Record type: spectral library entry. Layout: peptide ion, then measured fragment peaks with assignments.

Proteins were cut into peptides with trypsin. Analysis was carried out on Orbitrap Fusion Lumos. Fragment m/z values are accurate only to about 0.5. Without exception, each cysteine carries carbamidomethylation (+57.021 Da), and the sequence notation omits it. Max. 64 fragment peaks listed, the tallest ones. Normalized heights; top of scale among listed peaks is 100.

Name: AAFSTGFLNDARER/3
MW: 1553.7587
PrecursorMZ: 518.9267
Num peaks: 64
175.13 1
191.18 1
207.16 2
235.18 2
245.19 2
266.28 5 y4++
281.05 5
290.22 2
298.98 6
318.11 1
345.03 1
359.13 1
382.36 1
387.63 3
410.66 3
411.32 1
415.07 5
416.54 1
419.77 1
437.42 3 y7++
446.36 2 b9-H2O++
454.13 2
459.67 3
465.86 2
474.93 3
484.13 1
498.93 2
501.31 2
502.43 1
508.32 1
510.79 8 y8++
513.33 2
530.52 1
531.38 5 y4
539.49 31 y9++
581.04 3
590.03 44 y10++
593.56 1
594.80 1
607.10 1
615.51 15
624.61 8
629.38 2
633.56 100 y11++
638.67 4
680.22 4
689.05 5
698.08 9 y12-H2O++
707.08 96 y12++
733.79 1
742.55 14 y13++
743.34 4
760.47 2 y6
781.38 2
820.42 1
838.39 6
856.57 3
873.51 1
882.44 1
966.48 1
1060.64 2
1091.66 1
1109.58 1
1238.67 2
Posterior probability: 0.99